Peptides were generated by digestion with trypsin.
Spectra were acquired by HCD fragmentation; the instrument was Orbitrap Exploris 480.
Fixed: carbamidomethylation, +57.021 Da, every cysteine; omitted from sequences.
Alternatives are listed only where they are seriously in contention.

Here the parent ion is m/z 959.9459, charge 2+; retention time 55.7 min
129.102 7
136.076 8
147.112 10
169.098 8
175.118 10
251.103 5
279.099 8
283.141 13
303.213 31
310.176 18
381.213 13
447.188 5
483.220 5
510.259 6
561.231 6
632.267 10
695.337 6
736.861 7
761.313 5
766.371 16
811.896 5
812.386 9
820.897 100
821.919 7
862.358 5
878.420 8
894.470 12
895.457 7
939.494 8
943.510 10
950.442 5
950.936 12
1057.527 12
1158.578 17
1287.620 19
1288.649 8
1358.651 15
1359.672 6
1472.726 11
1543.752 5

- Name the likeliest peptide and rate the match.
  YDPANAETYKANAEAYK [near certain]

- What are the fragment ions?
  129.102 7 y1-H2O
136.076 8 imm. Y
147.112 10 y1
169.098 8 int(PA)
175.118 10 none
251.103 5 a2
279.099 8 b2
283.141 13 int(PAN)
303.213 31 none
310.176 18 y2
381.213 13 y3
447.188 5 b4
483.220 5 int(PANAE)
510.259 6 y4
561.231 6 b5
632.267 10 b6
695.337 6 y6
736.861 7 y13++
761.313 5 b7
766.371 16 y7
811.896 5 y15-H2O++
812.386 9 y15-NH3++
820.897 100 y15++
821.919 7 none
862.358 5 b8
878.420 8 y16++
894.470 12 y8
895.457 7 none
939.494 8 none
943.510 10 none
950.442 5 none
950.936 12 p-H2O++
1057.527 12 y9
1158.578 17 y10
1287.620 19 y11
1288.649 8 none
1358.651 15 y12
1359.672 6 none
1472.726 11 y13
1543.752 5 y14